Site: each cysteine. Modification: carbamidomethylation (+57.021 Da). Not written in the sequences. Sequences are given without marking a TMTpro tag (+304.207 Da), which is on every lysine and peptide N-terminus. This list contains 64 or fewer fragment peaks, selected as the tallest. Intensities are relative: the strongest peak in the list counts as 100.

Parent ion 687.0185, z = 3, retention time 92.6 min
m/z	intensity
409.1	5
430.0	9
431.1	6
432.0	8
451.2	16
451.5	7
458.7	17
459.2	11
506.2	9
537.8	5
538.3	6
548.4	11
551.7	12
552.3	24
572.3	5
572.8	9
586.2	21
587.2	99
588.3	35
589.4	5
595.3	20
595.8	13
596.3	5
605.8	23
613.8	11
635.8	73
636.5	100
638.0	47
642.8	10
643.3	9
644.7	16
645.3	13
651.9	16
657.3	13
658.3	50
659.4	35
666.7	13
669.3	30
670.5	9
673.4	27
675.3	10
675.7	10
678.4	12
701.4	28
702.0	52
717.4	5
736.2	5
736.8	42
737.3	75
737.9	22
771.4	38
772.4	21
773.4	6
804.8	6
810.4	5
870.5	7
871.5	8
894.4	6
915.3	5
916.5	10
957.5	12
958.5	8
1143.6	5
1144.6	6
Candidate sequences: {"HDMEVWSVLAPEWR": "confident, 99%"}
Mods: only the fixed ones; Error: +0.9 ppm; Cleavages seen: 6 of 13; Precursor neutral mass: 2058.034 Da; Stretches of unproven order: H1-V5, P11-R14
Marked peaks:
mz,ion
587.2,y4
737.3,b10^2
635.8,b8-18^2
658.3,y5
771.4,y6
588.3,y4+i
701.4,b9^2
772.4,y6+i
586.2,b7-18^2
595.3,b7^2
458.7,b5^2
644.7,b8^2
957.5,y8
551.7,b6^2
916.5,b5
572.8,y9^2
958.5,y8+i
870.5,y7
1143.6,y9

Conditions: Sample source (organism): Streptomyces formicae. Recorded for this sample: material: whole-cell biomass; medium: SFM agar; time: 5 days growth. The peptides come from proteins digested with trypsin. MS2 spectra: CID, acquired on Orbitrap Eclipse. Fragment tolerance: 0.5 m/z.